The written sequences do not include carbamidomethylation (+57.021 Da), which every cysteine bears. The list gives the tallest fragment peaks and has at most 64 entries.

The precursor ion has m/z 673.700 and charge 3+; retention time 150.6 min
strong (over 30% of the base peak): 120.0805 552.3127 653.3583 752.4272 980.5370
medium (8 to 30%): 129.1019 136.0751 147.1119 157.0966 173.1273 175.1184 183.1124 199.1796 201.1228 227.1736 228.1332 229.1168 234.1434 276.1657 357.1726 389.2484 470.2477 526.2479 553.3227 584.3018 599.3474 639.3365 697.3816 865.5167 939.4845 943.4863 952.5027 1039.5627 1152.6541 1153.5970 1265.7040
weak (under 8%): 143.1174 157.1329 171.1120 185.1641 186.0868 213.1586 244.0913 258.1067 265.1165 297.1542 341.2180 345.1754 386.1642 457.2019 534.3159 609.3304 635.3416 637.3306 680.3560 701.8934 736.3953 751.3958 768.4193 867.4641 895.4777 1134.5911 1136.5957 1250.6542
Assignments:
  175.1184 y1 +R
  276.1657 y2 +T
  389.2484 y3 +I
  552.3127 y4 +Y
  653.3583 y5 +T
  752.4272 y6 +V
  865.5167 y7 +L
  980.5370 y8 +D
  228.1332 b2 +VQ
  357.1726 b3 +E
  584.3018 b5 +NL
  697.3816 b6 +L
  768.4193 b7 +A
  939.4845 b9 +NG
  635.3416 y5-H2O
  680.3560 b6-NH3
  751.3958 b7-NH3
  129.1019 int GV-CO
  157.0966 int GV
  173.1273 int VT-CO
  183.1124 int VT-H2O
  185.1641 int LV-CO
  186.0868 int AN
  199.1796 int LL-CO
  201.1228 int VT
  213.1586 int LV
  227.1736 int LL
  229.1168 int DL
  244.0913 int EN
  258.1067 int QE
  265.1165 int TY
  341.2180 int NLL
  386.1642 int NGVD
  136.0751 Y immonium
Best candidate: VQENLLANGVDLVTYITR with an M+1 precursor
Match confidence: highly likely, 90%
PTMs: none | Molecular formula: C89H148N24O29 | Calculated monoisotopic mass: 2017.0844 Da | Explained intensity: 69% | Bond coverage: 14 of 17 | Measured neutral mass: 2018.078 Da (M+1 peak) | Order taken from the database: V1-Q2, N4-L5, N8-G9

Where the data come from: Taxon: Homo sapiens. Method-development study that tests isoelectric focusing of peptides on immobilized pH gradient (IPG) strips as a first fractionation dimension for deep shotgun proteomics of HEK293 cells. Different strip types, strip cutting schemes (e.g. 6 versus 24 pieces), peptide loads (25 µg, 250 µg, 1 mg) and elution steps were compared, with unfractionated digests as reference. The proteins had been digested by trypsin. Which fragmentation method? HCD.